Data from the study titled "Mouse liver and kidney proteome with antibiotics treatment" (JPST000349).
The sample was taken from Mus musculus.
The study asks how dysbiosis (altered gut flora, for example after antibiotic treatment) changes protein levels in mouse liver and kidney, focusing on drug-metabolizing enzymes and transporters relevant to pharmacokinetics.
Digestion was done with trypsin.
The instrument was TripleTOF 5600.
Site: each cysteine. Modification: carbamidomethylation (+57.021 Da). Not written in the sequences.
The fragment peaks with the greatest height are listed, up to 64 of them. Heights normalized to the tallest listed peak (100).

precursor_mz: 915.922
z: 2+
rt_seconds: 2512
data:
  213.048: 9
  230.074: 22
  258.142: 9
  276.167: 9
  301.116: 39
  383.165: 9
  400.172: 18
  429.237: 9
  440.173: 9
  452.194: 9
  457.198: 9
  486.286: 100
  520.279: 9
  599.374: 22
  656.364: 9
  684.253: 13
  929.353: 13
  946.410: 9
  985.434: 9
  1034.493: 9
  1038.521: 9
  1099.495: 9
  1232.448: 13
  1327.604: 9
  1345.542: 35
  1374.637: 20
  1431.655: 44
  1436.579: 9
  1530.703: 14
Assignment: NDAVGGCENPSMIPIEK
Chance of being right: 0.90
PTMs: only the fixed ones
Calculated mass: 1829.8288 Da
Bonds covered: 6 of 16
From protein: Peroxisomal succinyl-coenzyme A thioesterase (Acot4, Q8BWN8)
Location: 297-313
Species: Mus musculus
Measured neutral mass: 1829.829 Da
Order not shown by the fragments: N1-D2, G6-M12, P14-K17
Peaks accounted for: y4 at 486.286, y5 +I at 599.374, y12 at 1374.637, y13 +G at 1431.655, y14 +V at 1530.703, b2 +ND at 230.074, b3 +A at 301.116, b4 +V at 400.172, b5 +G at 457.198, b12 at 1232.448, b13 +I at 1345.542, y2-H2O at 258.142, b2-NH3 at 213.048, b5-NH3 at 440.173